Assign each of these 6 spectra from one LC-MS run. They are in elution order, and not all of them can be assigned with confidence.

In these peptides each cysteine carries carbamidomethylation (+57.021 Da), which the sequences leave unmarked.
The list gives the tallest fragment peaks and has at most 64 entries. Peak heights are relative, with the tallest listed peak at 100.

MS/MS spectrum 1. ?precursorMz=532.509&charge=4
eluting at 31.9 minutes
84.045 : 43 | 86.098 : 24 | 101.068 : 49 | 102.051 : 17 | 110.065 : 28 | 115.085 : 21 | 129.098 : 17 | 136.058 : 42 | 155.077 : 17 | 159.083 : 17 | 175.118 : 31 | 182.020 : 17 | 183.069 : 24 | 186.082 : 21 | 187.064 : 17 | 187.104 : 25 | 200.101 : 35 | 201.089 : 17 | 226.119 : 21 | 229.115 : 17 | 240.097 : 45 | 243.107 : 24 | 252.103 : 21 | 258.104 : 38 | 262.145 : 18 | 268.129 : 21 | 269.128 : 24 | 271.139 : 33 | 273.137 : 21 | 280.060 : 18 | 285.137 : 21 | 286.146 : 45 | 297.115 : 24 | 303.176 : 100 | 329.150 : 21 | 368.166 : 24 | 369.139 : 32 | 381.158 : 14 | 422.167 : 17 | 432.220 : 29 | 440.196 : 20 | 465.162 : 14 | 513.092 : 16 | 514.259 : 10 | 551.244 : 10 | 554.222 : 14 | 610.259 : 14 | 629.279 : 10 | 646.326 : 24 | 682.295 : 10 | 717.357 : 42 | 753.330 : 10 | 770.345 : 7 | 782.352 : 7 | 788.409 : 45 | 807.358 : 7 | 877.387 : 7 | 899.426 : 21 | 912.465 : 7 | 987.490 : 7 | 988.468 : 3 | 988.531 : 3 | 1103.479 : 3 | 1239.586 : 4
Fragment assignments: y_1 = 175.118, y_2 = 303.176, y_3 = 432.220, y_5 = 646.326, y_6 = 717.357, y_7 = 788.409, y_9 = 987.490, b_3 = 271.139, b_9 = 770.345, y_2-NH3 = 286.146, y_4-NH3 = 514.259, y_5-NH3 = 629.279, y_8-NH3 = 899.426, b_9-NH3 = 753.330, a_2 = 115.085, int. GAA = 200.101, int. ANG = 243.107, int. AGEA = 329.150, imm(E-H2O) = 84.045, imm(L/I) = 86.098
Call: AAQAGEANGAALDAQAADVEQR
Match probability: 90%
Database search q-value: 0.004

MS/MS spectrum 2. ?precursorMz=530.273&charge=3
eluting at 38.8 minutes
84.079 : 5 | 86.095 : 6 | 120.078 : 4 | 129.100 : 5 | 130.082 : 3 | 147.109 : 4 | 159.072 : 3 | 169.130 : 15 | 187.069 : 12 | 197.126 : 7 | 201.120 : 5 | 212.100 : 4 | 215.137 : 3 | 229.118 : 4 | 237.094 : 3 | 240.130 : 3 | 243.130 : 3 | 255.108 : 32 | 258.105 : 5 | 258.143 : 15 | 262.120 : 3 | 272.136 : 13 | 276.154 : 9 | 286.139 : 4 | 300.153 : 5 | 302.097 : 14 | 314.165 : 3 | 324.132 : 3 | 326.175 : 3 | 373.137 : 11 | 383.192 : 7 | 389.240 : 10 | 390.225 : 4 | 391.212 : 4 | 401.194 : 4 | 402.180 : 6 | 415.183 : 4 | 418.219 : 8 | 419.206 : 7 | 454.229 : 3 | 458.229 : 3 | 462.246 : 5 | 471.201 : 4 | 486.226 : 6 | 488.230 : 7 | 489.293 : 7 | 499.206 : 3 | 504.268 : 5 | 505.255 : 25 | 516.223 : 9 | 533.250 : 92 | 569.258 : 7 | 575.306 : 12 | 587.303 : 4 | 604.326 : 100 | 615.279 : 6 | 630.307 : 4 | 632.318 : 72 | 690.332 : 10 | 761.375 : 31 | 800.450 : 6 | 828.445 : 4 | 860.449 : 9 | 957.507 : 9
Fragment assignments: y_2 = 276.154, y_3 = 389.240, y_4 = 504.268, y_5 = 575.306, y_6 = 690.332, y_7 = 761.375, y_8 = 860.449, y_9 = 957.507, b_2 = 272.136, b_3 = 419.206, b_4 = 533.250, b_5 = 632.318, b_7 = 828.445, y_1-H2O = 129.100, y_2-H2O = 258.143, b_2-NH3 = 255.108, b_3-H2O = 401.194, b_3-NH3 = 402.180, b_4-NH3 = 516.223, a_3 = 391.212, a_4 = 505.255, a_5 = 604.326, a_7 = 800.450, int. AD = 187.069, int. VP = 197.126, int. LE-CO = 215.137, int. DL = 229.118, int. LE = 243.130, int. ADA = 258.105, int. FN = 262.120, int. VAD = 286.139, int. ADL = 300.153, int. DAD = 302.097, int. ADAD = 373.137, int. PVAD = 383.192, int. DADL = 415.183, int. RFN = 418.219, int. PVADA = 454.229, int. PVADAD = 569.258, imm(K-NH3) = 84.079, imm(L/I) = 86.095, imm(F) = 120.078
Call: DRFNVPVADADLEK
Match probability: 50%
Next best: DRFNVPVADADIEK (prob. 50%)
The sequence fits with Ile and with Leu.

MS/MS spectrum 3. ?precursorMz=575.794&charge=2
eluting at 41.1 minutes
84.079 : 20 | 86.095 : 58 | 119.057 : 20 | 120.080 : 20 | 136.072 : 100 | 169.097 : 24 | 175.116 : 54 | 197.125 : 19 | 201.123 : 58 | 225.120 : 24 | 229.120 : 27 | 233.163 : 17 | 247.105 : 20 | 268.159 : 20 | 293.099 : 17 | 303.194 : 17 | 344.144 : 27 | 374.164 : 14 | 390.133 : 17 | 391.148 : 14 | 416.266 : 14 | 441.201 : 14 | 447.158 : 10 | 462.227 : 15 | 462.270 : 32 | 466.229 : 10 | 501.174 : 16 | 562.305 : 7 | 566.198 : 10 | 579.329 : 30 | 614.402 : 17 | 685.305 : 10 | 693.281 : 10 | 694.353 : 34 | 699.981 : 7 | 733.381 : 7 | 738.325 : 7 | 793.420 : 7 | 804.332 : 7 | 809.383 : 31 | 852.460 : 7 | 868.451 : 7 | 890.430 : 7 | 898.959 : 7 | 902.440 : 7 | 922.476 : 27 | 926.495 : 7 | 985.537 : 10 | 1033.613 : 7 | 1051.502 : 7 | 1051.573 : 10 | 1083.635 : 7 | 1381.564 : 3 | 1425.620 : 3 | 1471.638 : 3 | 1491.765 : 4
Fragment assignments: y_1 = 175.116, y_3 = 416.266, y_4 = 579.329, y_5 = 694.353, y_6 = 809.383, y_7 = 922.476, y_8 = 1051.502, b_2 = 229.120, y_4-NH3 = 562.305, a_2 = 201.123, int. LDD = 344.144, imm(L/I) = 86.095
Call: VELDDYLQR
Match probability: 99%
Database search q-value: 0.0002

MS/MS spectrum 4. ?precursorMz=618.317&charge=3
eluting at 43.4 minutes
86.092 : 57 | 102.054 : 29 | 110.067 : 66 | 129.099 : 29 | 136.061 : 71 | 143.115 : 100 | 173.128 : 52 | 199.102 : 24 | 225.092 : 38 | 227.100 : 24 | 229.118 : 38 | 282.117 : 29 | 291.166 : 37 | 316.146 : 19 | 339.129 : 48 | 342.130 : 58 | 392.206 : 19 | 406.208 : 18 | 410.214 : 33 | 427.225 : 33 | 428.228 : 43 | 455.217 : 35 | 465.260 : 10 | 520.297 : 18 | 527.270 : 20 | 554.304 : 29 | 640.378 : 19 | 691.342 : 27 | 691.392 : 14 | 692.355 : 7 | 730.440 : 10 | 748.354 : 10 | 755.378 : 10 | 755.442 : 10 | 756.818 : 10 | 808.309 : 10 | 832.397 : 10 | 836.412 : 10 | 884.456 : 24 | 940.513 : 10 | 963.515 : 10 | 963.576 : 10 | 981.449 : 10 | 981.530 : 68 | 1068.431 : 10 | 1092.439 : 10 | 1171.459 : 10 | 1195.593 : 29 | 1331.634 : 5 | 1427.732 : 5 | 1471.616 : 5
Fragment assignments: y_3 = 291.166, y_4 = 428.228, y_6 = 640.378, y_7 = 755.378, y_8 = 884.456, y_9 = 981.530, y_11 = 1195.593, y_4-H2O = 410.214, y_9-H2O = 963.515, a_2 = 143.115, int. HSG = 282.117, int. SLD = 316.146, int. PED = 342.130, int. PEDI = 455.217, int. PEDIVH = 691.342, imm(E) = 102.054, int. PEDIVH+i = 692.355
Call: GIEGTSLDVPEDIVHSGK
Match probability: 90%
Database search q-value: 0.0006

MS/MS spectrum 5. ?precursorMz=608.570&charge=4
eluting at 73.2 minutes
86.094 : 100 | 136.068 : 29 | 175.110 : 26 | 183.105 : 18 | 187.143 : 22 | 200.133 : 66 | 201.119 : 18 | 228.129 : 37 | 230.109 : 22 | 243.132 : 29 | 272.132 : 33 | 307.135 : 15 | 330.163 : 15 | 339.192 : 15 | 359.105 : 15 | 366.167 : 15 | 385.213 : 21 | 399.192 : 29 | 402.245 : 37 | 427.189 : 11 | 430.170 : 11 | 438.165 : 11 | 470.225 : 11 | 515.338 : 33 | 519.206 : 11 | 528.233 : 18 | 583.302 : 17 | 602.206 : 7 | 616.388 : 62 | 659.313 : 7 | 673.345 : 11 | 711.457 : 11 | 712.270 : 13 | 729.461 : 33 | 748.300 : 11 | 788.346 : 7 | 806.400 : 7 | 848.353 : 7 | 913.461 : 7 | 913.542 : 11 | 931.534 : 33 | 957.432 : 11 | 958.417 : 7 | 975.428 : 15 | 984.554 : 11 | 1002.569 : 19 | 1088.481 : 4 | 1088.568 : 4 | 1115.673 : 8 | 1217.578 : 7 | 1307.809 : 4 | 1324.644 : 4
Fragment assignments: y_3 = 402.245, y_4 = 515.338, y_5 = 616.388, y_6 = 729.461, y_8 = 931.534, y_9 = 1002.569, y_10 = 1115.673, b_2 = 228.129, b_5 = 528.233, b_10 = 975.428, b_11 = 1088.481, b_12 = 1217.578, y_2-NH3 = 272.132, y_3-NH3 = 385.213, y_6-H2O = 711.457, y_8-H2O = 913.542, y_9-H2O = 984.554, b_10-H2O = 957.432, b_10-NH3 = 958.417, a_2 = 200.133, int. IE = 243.132, int. DLT = 330.163, imm(L/I) = 86.094
Call: NINADM[+15.9949]ATGAIEVLASDLTIINR
Match probability: 99%
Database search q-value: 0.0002

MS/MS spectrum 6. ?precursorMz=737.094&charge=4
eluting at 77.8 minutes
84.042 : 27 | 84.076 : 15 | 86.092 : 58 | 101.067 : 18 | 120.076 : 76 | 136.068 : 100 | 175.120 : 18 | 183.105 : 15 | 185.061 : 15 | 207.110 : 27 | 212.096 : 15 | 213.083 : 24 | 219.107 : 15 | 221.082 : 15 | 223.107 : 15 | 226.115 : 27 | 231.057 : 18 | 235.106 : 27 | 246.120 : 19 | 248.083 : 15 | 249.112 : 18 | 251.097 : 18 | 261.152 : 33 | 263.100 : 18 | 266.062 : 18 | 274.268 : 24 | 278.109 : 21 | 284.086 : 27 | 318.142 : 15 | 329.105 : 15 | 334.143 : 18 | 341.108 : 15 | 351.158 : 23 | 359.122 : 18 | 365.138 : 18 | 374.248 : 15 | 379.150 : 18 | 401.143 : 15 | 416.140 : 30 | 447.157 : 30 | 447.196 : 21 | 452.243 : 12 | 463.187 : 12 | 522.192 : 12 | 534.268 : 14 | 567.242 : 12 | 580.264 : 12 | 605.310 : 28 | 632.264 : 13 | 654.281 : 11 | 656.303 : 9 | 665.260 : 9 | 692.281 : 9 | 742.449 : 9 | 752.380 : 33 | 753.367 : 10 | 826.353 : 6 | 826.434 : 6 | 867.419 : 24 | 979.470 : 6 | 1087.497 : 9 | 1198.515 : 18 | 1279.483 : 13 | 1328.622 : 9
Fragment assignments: y_2 = 261.152, y_3 = 374.248, y_4 = 534.268, y_5 = 605.310, y_6 = 752.380, y_7 = 867.419, y_9 = 1087.497, y_11 = 1328.622, b_2 = 231.057, b_3 = 359.122, b_4 = 416.140, y_10-NH3 = 1198.515, y_11-NH3²⁺ = 656.303, b_3-H2O = 341.108, int. DFA = 334.143, int. FAC = 379.150
Call: DDQGISFTEFSYNLLQGYDFACLNK
Match probability: 90%
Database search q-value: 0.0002

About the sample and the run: Phosphopeptide enrichment by HAMMOC (hydroxy acid-modified metal oxide chromatography) followed by LC-MS/MS; some runs analyse a precipitate fraction. Digestion enzyme: trypsin.